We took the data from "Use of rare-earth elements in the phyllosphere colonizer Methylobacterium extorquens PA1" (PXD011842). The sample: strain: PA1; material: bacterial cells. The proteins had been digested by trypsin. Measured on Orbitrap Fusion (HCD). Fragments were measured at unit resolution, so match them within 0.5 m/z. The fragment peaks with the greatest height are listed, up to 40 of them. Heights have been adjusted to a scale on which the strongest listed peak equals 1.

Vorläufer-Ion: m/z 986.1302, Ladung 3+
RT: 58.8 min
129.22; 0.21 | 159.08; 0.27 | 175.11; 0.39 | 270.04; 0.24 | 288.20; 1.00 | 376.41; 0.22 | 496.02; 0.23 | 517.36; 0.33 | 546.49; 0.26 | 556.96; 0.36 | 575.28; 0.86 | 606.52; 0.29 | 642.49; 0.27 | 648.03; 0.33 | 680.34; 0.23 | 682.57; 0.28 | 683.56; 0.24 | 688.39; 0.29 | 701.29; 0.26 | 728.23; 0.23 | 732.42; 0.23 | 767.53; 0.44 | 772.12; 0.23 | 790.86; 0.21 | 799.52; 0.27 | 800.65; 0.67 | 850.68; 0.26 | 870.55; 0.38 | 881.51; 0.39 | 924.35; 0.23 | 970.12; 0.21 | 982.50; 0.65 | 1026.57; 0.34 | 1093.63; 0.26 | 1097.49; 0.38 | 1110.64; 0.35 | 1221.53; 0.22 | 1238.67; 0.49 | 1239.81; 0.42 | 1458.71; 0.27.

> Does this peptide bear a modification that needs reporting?
Yes, the following: carbamidomethylation on C2.

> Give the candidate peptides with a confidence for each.
IC[Carbamidomethyl]HSTTVAGVANTWGYGAQTNSYNDIR (near certain)

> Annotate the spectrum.
175.11 [y1], 288.20 [y2], 517.36 [y4], 680.34 [y5], 767.53 [y6], 881.51 [y7], 982.50 [y8], 1110.64 [y9], 1238.67 [y11], 701.29 [y12++], 1458.71 [y13], 799.52 [b7], 870.55 [b8], 1026.57 [b10], 1097.49 [b11], 606.52 [b12++], 924.35 [b18++], 1093.63 [y9-NH3], 648.03 [b13-H2O++], 159.08 [imm W], 1239.81 [y11 isotope]

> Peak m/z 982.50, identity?
m/z 982.50 is labelled y8, which refers to the last 8 residues (TNSYNDIR), charge 1+.

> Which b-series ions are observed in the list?
b7, b8, b10, b11, b12 and b18.

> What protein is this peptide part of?
Formate dehydrogenase alpha subunit (Tat pathway signal) (fdh3A, A0A1P8QL43), residues 200 to 226; number of other genes with the same peptide: 1.